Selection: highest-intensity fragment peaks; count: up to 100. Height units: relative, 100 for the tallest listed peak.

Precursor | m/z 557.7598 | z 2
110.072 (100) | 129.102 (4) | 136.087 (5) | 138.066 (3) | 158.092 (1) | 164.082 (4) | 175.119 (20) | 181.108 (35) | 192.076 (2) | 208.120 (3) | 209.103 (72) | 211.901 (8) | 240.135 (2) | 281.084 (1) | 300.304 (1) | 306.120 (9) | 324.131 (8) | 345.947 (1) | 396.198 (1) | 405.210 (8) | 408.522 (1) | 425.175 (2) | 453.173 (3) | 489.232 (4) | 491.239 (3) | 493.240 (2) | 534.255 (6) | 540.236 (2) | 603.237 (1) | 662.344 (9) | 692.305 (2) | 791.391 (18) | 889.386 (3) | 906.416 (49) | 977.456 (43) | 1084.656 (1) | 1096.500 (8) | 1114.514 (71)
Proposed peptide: HADEKETER (prob. 0.99)
PTMs: none
Elemental formula: C44H71N15O19
Explained intensity: 90%
Protein match: Putative competence-damage inducible protein (cinA, P46323)
Residues: 230-238
Taxon: Bacillus subtilis
Order not shown by the fragments: T7-E8
Annotated peaks: 110.072 = imm H, 209.103 = b2+, 1114.514 = prec+, 906.416 = y7+, 977.456 = y8+, 181.108 = a2+, 175.119 = y1+, 791.391 = y6+, 306.120 = b3-H2O+, 662.344 = y5+, 324.131 = b3+, 405.210 = y3+, 534.255 = y4+, 489.232 = y8++, 453.173 = b4+, 889.386 = y7-NH3+, 425.175 = a4+, 692.305 = b6-H2O+, 158.092 = y1-NH3+, 396.198 = y6++

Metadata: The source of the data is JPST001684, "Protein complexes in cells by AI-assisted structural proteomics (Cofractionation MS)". organism=Bacillus subtilis subsp. subtilis str. 168. Sample conditions: strain: 168. The digest was prepared with trypsin. Measurements were performed with Q Exactive as the instrument.